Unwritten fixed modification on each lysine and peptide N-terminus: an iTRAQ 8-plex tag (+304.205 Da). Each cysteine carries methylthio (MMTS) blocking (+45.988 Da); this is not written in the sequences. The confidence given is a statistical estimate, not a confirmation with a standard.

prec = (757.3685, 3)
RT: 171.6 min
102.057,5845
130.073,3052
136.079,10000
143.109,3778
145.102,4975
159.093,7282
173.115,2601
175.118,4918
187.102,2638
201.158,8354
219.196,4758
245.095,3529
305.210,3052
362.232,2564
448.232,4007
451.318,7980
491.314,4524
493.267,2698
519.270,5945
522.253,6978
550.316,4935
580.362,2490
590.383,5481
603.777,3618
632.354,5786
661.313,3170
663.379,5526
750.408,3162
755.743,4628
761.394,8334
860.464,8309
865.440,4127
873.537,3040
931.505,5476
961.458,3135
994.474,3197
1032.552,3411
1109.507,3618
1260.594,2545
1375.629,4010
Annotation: y1 175.118; y3 448.232; y4 519.270; y5 632.354; y6 761.394; y7 860.464; y8 931.505; y9 1032.552; b1 362.232; b2 493.267; b4 663.379; b5 750.408; b6 865.440; b7 994.474; b8 1109.507; imm W 159.093; cleaved tag 305.210
What it could be:
* GMGLSDEDETAVQ[Deamidated]LAWSR	0.99
Elemental formula: C89[13C]7H152N25[15N]O35S; Monoisotopic mass: 2269.0839 Da; Precursor mass error: -0.1 ppm; Intensity explained: 43%; Cleavages seen: 15 of 17; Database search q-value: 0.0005; From protein: Dienelactone hydrolase domain-containing protein (LLUT_LOCUS29366, A0AAV1Y4R4); Protein positions: 216-233; Order taken from the database: G3-L4, W16-S17

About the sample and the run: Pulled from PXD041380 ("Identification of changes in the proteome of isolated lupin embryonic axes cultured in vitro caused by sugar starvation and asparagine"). Species in the dataset: Lupinus albus and Lupinus mutabilis. The sample: material: embryonic axes; time: 96 h in vitro culture; medium: Heller medium. Enzyme used for proteolysis: trypsin. Data acquired on Q Exactive.